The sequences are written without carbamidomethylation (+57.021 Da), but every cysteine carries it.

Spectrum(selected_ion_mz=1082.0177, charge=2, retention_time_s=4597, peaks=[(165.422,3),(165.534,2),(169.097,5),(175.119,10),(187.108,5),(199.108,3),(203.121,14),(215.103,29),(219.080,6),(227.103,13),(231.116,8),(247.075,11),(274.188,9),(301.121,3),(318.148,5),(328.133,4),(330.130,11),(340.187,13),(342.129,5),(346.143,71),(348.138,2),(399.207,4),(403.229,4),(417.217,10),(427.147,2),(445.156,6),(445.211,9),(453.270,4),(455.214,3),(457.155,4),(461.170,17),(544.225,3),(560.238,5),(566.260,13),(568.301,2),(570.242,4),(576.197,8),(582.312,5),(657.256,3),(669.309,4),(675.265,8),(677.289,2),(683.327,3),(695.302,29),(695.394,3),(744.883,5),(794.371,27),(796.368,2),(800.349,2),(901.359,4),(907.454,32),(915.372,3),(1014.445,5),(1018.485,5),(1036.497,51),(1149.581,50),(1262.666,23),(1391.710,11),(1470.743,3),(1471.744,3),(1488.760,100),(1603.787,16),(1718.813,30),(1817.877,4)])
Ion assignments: [(175.119, "y1+"), (274.188, "y2+"), (403.229, "y3+"), (566.260, "y4+"), (695.302, "y5+"), (794.371, "y6+"), (907.454, "y7+"), (1036.497, "y8+"), (1149.581, "y9+"), (1262.666, "y10+"), (1391.710, "y11+"), (1488.760, "y12+"), (744.883, "y12++"), (1603.787, "y13+"), (1718.813, "y14+"), (1817.877, "y15+"), (215.103, "b2+"), (346.143, "b3+"), (445.211, "b4+"), (560.238, "b5+"), (675.265, "b6+"), (901.359, "b8+"), (1014.445, "b9+"), (677.289, "y5-H2O+"), (1018.485, "y8-H2O+"), (1470.743, "y12-H2O+"), (1471.744, "y12-NH3+"), (328.133, "b3-H2O+"), (657.256, "b6-H2O+"), (187.108, "a2+"), (318.148, "a3+"), (417.217, "a4+"), (199.108, "int PE-CO"), (203.121, "int MV-CO"), (219.080, "int DM-CO"), (227.103, "int PE"), (231.116, "int MV"), (247.075, "int DM"), (330.130, "int VDD"), (340.187, "int PEL"), (342.129, "int DPE"), (453.270, "int PELL"), (455.214, "int DPEL"), (457.155, "int DDPE"), (461.170, "int DMVD"), (582.312, "int PELLE"), (695.394, "int PELLEL")]
Call: VDMVDDPELLELVEM(diox)EVR
Match confidence: 90%
Modified residues: dioxidation on M15
Chemical formula: C91H151N21O35S2
Calculated mass: 2162.0123 Da
Explained intensity: 92%
Backbone bonds with an ion: 16 of 17
Protein's organism: Dehalobacter restrictus
Neutral mass: 2162.021 Da

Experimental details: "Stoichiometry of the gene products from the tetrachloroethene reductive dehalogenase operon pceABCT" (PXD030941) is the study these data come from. Species sampled: Dehalobacter restrictus. The peptides come from proteins digested with trypsin. Run on Orbitrap Exploris 480, fragmented with HCD.